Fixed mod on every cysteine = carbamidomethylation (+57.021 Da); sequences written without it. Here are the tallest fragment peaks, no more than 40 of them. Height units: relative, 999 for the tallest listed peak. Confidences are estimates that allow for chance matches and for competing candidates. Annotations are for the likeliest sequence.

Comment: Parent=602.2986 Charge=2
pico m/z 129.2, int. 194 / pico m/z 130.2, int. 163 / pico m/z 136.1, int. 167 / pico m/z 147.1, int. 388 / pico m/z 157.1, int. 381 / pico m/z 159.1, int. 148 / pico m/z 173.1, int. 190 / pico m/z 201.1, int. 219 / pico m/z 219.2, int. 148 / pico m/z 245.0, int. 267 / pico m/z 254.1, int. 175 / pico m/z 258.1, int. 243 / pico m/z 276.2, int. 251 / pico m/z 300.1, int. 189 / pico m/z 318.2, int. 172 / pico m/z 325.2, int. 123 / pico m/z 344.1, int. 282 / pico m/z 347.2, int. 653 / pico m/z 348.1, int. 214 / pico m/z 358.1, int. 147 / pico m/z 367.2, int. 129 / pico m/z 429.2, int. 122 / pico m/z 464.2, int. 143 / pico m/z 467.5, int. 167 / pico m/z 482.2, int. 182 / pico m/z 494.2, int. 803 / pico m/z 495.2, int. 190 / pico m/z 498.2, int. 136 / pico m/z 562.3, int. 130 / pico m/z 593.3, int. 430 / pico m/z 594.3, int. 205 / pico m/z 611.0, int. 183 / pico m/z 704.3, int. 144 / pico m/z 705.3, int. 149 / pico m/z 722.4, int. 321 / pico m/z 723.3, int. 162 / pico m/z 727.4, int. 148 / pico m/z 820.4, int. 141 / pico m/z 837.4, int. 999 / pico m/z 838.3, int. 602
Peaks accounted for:
m/z 147.1: y(1) +K
m/z 276.2: y(2) +E
m/z 347.2: y(3) +A
m/z 494.2: y(4) +F
m/z 722.4: y(6) +EV
m/z 837.4: y(7) +D
m/z 254.1: b(3) +(pyro)-QAA
m/z 367.2: b(4) +L
m/z 482.2: b(5) +D
m/z 258.1: y(2)-18
m/z 704.3: y(6)-18
m/z 820.4: y(7)-17
m/z 464.2: b(5)-18
m/z 495.2: y(4) M+1
m/z 723.3: y(6) M+1
m/z 838.3: y(7) M+1
Putative peptide: (pyro)-QAALDEVFAEK (prob. 0.99)
Precursor error: +0.6 ppm; From protein: 6-phosphogluconolactonase (pgl, Q118T7); Location: 199-209; Taxon: Trichodesmium erythraeum; Measured neutral mass: 1202.583 Da

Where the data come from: This sample is of Trichodesmium erythraeum IMS101 origin. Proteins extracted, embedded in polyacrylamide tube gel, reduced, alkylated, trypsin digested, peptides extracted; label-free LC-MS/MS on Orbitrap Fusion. The digesting enzyme was trypsin. Instrument | Orbitrap Fusion. Fragment masses are of low resolution, good to about 0.5 m/z.